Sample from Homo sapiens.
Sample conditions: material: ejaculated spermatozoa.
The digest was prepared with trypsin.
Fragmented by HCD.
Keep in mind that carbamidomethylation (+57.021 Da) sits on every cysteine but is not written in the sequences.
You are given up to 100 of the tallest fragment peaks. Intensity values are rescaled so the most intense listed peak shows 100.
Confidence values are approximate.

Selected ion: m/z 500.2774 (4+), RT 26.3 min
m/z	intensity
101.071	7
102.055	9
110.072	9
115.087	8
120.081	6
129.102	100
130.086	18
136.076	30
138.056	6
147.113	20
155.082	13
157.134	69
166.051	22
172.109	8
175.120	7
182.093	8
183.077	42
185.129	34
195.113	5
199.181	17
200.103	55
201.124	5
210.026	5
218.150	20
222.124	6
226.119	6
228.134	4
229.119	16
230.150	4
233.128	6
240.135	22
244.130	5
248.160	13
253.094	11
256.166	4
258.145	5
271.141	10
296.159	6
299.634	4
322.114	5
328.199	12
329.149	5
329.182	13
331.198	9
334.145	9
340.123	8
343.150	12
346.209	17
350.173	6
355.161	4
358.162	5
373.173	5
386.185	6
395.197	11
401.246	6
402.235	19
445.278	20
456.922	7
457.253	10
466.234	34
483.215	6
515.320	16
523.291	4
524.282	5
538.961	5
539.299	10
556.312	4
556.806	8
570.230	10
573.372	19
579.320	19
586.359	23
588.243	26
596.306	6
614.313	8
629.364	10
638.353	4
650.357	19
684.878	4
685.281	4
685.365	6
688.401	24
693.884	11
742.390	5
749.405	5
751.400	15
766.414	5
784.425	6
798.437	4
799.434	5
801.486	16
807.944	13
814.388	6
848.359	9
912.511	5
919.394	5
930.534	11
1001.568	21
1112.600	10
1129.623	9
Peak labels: 101.071 is immonium Q, 102.055 is immonium E, 129.102 is y1-H2O, 130.086 is y1-NH3, 147.113 is y1, 172.109 is a2, 182.093 is b2-H2O, 183.077 is b2-NH3, 200.103 is b2, 201.124 is y2-NH3, 218.150 is y2, 271.141 is b3, 328.199 is y3-H2O, 329.149 is internal-QAE, 329.182 is y3-NH3, 346.209 is y3, 355.161 is internal-DEK-H2O, 358.162 is internal-LDE, 373.173 is internal-DEK, 401.246 is y7^2+, 445.278 is y4, 457.253 is y8-NH3^2+, 538.961 is y14^3+, 539.299 is y14^3+ 13C, 556.312 is y10-H2O^2+, 556.806 is y10-NH3^2+, 573.372 is y5, 629.364 is y11^2+, 684.878 is y12-H2O^2+, 685.365 is y12-NH3^2+, 688.401 is y6, 693.884 is y12^2+, 742.390 is y13-H2O^2+, 751.400 is y13^2+, 799.434 is y14-NH3^2+, 801.486 is y7, 807.944 is y14^2+, 912.511 is y8-H2O, 930.534 is y8, 1001.568 is y9, 1112.600 is y10-NH3, 1129.623 is y10
Putative peptide: AQALLDEKQAELDKVQAK - very strong
PTMs: none
Molecular formula: C86H148N24O30
Theoretical neutral mass: 1997.0793 Da
Precursor neutral mass: 1997.080 Da
Stretches of unproven order: A1-Q2